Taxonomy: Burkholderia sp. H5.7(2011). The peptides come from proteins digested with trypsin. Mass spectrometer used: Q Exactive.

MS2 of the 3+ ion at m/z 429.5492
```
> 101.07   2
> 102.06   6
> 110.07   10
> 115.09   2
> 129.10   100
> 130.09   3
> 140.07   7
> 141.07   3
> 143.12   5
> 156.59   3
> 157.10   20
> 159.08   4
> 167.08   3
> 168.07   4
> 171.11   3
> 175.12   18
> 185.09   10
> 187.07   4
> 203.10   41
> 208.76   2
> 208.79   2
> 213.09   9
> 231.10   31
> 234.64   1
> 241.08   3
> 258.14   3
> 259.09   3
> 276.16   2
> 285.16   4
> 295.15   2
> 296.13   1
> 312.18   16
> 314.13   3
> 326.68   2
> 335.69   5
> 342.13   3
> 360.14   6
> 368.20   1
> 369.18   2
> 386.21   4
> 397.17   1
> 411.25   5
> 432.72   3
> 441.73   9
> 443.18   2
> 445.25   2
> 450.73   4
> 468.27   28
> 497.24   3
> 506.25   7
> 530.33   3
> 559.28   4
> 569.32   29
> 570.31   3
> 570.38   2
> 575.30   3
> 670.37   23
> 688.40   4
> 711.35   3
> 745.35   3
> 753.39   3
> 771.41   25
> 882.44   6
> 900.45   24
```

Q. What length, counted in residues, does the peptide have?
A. It has 12 residues.

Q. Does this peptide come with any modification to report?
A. No modifications to list.

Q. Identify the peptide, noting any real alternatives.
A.
#1 GVTEETTTGVHR, 0.99

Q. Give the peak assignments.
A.
imm. E 102.06
imm. H 110.07
a2 129.10
int TG-H2O 141.07
y2^2+ 156.59
b2 157.10
int TG 159.08
y1 175.12
int TT-H2O 185.09
int TT 203.10
int TE-H2O 213.09
int TE 231.10
y4^2+ 234.64
int EE-H2O 241.08
b3 258.14
int EE 259.09
y5-H2O^2+ 276.16
y5^2+ 285.16
y2-NH3 295.15
y2 312.18
y6-H2O^2+ 326.68
y6^2+ 335.69
int TEE-H2O 342.13
int TEE 360.14
b4-H2O 369.18
y7^2+ 386.21
y3 411.25
y8-H2O^2+ 441.73
y8^2+ 450.73
y4 468.27
y9-H2O^2+ 506.25
y5 569.32
y6 670.37
y7 771.41
y8-H2O 882.44
y8 900.45

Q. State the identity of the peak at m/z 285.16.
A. m/z 285.16 = y5^2+; the last 5 residues (TGVHR), charge 2+.

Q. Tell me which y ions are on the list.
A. y1, y2, y3, y4, y5, y6, y7 and y8.

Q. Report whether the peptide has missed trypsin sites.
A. None were missed.